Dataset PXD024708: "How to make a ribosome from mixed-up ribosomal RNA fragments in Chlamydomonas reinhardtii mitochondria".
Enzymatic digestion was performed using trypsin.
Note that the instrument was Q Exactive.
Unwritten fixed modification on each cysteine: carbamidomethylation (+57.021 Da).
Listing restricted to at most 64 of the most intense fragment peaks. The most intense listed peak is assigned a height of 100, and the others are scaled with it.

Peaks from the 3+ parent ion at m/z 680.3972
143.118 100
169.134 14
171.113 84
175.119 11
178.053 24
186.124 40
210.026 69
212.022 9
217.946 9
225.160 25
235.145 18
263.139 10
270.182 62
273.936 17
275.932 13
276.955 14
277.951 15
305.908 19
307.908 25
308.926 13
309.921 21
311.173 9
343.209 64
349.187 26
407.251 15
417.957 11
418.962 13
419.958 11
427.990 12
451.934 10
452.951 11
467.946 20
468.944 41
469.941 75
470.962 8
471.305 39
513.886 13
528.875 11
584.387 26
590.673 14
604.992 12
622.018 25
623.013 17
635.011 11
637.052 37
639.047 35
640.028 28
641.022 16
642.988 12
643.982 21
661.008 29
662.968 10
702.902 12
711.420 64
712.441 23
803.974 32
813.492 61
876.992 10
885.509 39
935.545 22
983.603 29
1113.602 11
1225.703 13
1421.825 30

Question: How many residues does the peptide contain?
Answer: 19 residues long.

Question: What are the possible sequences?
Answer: GIVYGKPVNQGITQLKPAR
Certainty: 99%
Alternative assignments: none

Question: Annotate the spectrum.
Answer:
- 143.118: a2
- 171.113: b2
- 175.119: y1
- 186.124: int. GK
- 235.145: int. VY-CO
- 263.139: int. VY
- 270.182: b3
- 311.173: int. PVN
- 343.209: y3
- 349.187: int. YGK
- 407.251: y7++
- 471.305: y4
- 584.387: y5
- 590.673: y16+++
- 702.902: y13-NH3++
- 711.420: y13++
- 712.441: y6
- 803.974: y15++
- 813.492: y7
- 876.992: y16-NH3++
- 885.509: y16++
- 983.603: y9
- 1113.602: b11
- 1225.703: y11
- 1421.825: y13